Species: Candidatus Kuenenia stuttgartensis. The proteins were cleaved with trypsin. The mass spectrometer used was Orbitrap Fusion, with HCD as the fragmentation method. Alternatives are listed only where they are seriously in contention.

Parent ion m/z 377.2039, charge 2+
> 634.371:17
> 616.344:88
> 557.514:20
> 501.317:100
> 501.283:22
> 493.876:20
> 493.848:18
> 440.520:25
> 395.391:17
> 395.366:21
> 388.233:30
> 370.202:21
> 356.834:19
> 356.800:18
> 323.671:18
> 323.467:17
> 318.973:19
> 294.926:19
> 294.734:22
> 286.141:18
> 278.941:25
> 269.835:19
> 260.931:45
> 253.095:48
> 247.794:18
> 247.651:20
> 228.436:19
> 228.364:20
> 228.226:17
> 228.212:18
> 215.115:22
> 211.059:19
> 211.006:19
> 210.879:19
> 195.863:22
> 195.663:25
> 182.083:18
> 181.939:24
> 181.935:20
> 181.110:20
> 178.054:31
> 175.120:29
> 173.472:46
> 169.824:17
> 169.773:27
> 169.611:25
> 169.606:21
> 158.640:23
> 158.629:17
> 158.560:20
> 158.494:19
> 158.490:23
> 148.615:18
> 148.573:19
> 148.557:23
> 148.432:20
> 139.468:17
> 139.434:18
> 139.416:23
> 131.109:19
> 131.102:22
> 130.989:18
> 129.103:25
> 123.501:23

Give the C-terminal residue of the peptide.
That is arginine (R).

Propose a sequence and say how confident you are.
  HDLGVGR (confidence 0.95)

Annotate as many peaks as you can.
501.317 y5+, 616.344 y6+, 253.095 b2+, 388.233 y4+, 175.120 y1+, 215.115 y2-NH3+, 286.141 DLG internal

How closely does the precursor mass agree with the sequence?
Theoretical m/z 377.2037; mass error +0.4 ppm.

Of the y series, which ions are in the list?
y1, y4, y5 and y6.

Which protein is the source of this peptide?
Alkyl hydroperoxide reductase C (kustc0541, Q1PVM6, Kuenenia stuttgartiensis), residues 139 to 145 (not unique: other genes encoding it, 2).

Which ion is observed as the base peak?
The m/z 501.317 peak is y5+, meaning the last 5 residues (LGVGR), charge 1+.